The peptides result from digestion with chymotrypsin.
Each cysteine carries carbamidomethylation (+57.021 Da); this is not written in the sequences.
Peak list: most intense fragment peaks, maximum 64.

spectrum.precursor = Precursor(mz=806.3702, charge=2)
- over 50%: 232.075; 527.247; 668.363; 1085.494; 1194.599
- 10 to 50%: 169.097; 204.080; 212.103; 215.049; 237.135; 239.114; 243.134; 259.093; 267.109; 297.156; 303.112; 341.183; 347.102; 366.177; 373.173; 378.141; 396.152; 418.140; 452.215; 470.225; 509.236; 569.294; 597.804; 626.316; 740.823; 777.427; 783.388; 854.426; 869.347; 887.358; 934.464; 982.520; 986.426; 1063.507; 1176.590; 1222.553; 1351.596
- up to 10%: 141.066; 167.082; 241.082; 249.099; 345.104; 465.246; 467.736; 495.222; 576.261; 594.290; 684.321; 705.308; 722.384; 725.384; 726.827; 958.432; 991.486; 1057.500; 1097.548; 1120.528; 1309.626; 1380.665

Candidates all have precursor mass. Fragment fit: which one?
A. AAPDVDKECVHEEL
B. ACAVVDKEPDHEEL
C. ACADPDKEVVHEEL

ACADPDKEVVHEEL, candidate C. Matches among the b and y ions: 7 for A, 9 for B and 19 for C.

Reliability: almost certain
Annotated peaks:
527.247 y4
626.316 y5
725.384 y6
854.426 y7
982.520 y8
1097.548 y9
1194.599 y10
597.804 y10^2+
1309.626 y11
1380.665 y12
232.075 b2
303.112 b3
418.140 b4
887.358 b8
986.426 b9
1085.494 b10
1222.553 b11
1351.596 b12
740.823 b13^2+
243.134 y2-H2O
509.236 y4-H2O
1176.590 y10-H2O
869.347 b8-H2O
204.080 a2
958.432 a9
1057.500 a10
237.135 int VH
239.114 int HE-CO
241.082 int EE-H2O
249.099 int HE-H2O
259.093 int EE
267.109 int HE
341.183 int PDK
347.102 int CAD
366.177 int VHE
373.173 int DKE
378.141 int HEE-H2O
396.152 int HEE
465.246 int EVVH
470.225 int PDKE
495.222 int VHEE
569.294 int PDKEV
668.363 int PDKEVV